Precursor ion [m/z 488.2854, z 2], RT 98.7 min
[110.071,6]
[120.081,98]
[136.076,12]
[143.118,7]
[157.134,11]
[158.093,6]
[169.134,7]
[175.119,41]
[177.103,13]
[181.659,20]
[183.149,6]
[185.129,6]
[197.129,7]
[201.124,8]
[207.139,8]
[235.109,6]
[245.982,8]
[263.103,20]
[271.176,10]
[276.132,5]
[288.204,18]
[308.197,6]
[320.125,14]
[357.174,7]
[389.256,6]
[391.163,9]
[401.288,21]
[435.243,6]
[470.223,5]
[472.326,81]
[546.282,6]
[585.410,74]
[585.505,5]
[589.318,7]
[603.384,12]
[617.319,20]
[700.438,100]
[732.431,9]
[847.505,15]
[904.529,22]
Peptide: AGFDLALLR
Confidence in the match: 0.99
PTMs: none
Elemental formula: C45H74N12O12
Monoisotopic mass: 974.5549 Da
Share of listed intensity explained: 75%
Backbone bonds with an ion: 8 of 8
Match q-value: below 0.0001
Protein match: Imidazole glycerol phosphate synthase subunit HisF (hisF, P9WMM3)
Position in protein: 198-206
Taxon: Mycobacterium tuberculosis
Residues whose order the peaks leave open: none
Identified fragments:
  120.081 Imm-F
  157.134 internal LA-CO
  158.093 y1-NH3
  175.119 y1
  185.129 internal LA
  235.109 internal FD-CO
  263.103 internal FD
  271.176 y2-NH3
  276.132 b3
  288.204 y2
  320.125 internal GFD
  391.163 b4
  401.288 y3
  472.326 y4
  585.410 y5
  700.438 y6
  847.505 y7
  904.529 y8
Likely also present: RFNGAALETLLTR, 3+, precursor 487.94. Ions: b5 546.282, y5 603.384, b6 617.319, y6 732.431

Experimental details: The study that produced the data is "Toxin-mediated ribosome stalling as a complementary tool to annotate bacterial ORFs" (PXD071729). The sample derives from Mycobacterium tuberculosis H37Rv. Digestion was done with trypsin. MS/MS acquired on Orbitrap Eclipse.